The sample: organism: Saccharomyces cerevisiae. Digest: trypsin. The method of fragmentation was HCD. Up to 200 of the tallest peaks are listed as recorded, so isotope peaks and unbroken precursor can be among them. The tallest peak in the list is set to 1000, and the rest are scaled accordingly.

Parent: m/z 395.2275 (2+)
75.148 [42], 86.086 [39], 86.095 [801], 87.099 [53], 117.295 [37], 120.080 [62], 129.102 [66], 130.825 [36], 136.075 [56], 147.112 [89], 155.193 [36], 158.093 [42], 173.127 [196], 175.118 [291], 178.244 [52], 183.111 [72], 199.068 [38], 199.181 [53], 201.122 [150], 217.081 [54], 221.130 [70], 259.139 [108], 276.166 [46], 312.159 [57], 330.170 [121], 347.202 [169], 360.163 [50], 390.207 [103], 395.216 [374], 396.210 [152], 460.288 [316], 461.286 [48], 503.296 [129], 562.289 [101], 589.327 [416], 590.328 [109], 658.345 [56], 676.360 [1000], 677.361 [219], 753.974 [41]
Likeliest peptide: ISEIATR
How sure: almost certain
Elemental formula: C33H60N10O12
Calculated mass: 788.4392 Da
Mass error: +1.6 ppm
Cleavages seen: 6 of 6
Measured neutral mass: 788.440 Da
Peak annotations:
imm L/I	86.095
imm L/I isotope	87.099
y1-NH3	158.093
a2	173.127
y1	175.118
b2-H2O	183.111
b2	201.122
int SE	217.081
y2-NH3	259.139
y2	276.166
y3	347.202
y4	460.288
y5	589.327
y5 isotope	590.328
y6-H2O	658.345
y6	676.360
y6 isotope	677.361